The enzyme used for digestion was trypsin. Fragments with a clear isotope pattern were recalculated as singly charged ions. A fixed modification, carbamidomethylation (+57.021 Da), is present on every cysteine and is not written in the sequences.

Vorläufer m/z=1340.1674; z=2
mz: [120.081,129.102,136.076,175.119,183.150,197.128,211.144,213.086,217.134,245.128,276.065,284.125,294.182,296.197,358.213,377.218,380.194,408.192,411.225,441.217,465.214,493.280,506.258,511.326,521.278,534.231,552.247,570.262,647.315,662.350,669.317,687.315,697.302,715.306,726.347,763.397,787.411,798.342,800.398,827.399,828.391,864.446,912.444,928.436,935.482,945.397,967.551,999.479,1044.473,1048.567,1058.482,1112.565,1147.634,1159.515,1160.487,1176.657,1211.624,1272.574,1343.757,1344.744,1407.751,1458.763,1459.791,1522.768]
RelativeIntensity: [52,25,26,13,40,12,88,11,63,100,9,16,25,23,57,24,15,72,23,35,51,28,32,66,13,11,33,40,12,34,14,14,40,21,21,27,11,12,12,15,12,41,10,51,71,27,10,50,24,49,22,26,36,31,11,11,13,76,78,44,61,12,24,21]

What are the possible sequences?
IPFYGSYTEVDPVVIATTGVEM(ox)FK - 99%

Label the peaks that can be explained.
[(211.14, "b2"), (1343.76, "y13-CH4SO"), (1272.57, "b11"), (408.19, "int(PFY)"), (935.48, "y9-CH4SO"), (1407.75, "y13"), (358.21, "b3"), (120.08, "immonium F"), (465.21, "int(PFYG)"), (928.44, "y8"), (999.48, "y9"), (1048.57, "y10-CH4SO"), (864.45, "y8-CH4SO"), (570.26, "y4"), (183.15, "a2"), (1147.63, "y11-CH4SO"), (441.22, "y3"), (662.35, "y6-CH4SO"), (552.25, "y4-H2O"), (506.26, "y4-CH4SO"), (493.28, "a4"), (763.40, "y7-CH4SO"), (1112.57, "y10"), (136.08, "immonium Y"), (129.10, "y1-H2O"), (294.18, "y2"), (377.22, "y3-CH4SO"), (296.20, "int(PVV)"), (411.23, "int(VDPV)"), (1058.48, "b9"), (1522.77, "y14"), (715.31, "int(PFYGSY)"), (726.35, "y6"), (827.40, "y7"), (669.32, "y5"), (521.28, "b4"), (1211.62, "y11"), (828.39, "b7"), (647.32, "b6-H2O"), (800.40, "a7")]